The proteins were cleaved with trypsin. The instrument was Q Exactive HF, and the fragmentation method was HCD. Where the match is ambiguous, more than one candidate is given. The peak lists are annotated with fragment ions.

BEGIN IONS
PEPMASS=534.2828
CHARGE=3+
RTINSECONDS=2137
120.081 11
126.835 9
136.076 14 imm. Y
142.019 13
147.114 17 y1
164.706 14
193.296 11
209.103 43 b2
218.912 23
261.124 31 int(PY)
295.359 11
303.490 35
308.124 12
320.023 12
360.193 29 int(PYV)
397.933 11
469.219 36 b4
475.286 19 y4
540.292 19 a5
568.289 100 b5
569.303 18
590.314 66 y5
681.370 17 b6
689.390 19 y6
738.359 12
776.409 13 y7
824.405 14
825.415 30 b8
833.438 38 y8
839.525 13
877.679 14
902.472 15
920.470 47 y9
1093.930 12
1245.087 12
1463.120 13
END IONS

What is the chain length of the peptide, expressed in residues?
It has 15 residues.

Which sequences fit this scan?
AHPYVISGSVDQTVK [very strong]

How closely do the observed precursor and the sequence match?
The theoretical value, m/z 534.2825, yields a relative error of +0.6 ppm.

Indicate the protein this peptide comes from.
Lissencephaly-1 homolog (Lis-1, Q7KNS3), residues 392 to 406.

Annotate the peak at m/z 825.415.
Peak at m/z 825.415, assigned b8: the first 8 residues (AHPYVISG), charge 1+.